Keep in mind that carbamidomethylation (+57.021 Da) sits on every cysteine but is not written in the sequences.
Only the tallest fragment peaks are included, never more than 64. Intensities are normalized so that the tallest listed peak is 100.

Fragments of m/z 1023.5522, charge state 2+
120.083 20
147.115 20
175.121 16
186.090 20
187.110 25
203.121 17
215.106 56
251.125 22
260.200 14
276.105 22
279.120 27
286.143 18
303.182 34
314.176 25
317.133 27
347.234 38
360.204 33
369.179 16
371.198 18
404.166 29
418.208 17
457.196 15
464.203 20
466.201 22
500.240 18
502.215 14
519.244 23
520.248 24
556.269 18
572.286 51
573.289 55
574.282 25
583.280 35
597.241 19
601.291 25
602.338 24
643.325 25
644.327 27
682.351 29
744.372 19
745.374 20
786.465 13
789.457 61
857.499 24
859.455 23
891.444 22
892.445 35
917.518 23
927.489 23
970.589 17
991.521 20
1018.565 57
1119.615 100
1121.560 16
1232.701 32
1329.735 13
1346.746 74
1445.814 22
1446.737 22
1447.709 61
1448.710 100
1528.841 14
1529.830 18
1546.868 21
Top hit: DVVGETVNLTTQGGTNLSLK
Estimated probability: 0.99
Chemical formula: C86H148N24O33 | Theoretical neutral mass: 2045.0641 Da | Error: +12.6 ppm | Bonds covered: 14 of 19 | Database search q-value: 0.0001 | From protein: ABC transporter permease (RAK27_02265, A0AAW9JVH0) | Protein positions: 166-185 | Order not fixed by the main ion series: D1-V2, G13-L17
Peak assignments: 147.115 [y1], 186.090 [QG internal], 187.110 [a2], 215.106 [b2], 260.200 [y2], 286.143 [VGE internal], 314.176 [b3], 347.234 [y3], 371.198 [b4], 500.240 [b5], 583.280 [b6-H2O], 601.291 [b6], 682.351 [b7-H2O], 789.457 [y8], 917.518 [y9], 927.489 [b9], 1018.565 [y10], 1119.615 [y11], 1232.701 [y12], 1346.746 [y13], 1445.814 [y14], 1528.841 [y15-H2O], 1529.830 [y15-NH3], 1546.868 [y15]

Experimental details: Recorded for this sample: material: bacterial cells; medium: meat simulation medium; time: exponential growth phase. Proteolysis was carried out with trypsin. Fragmentation was carried out by HCD, with Q Exactive HF-X as the instrument.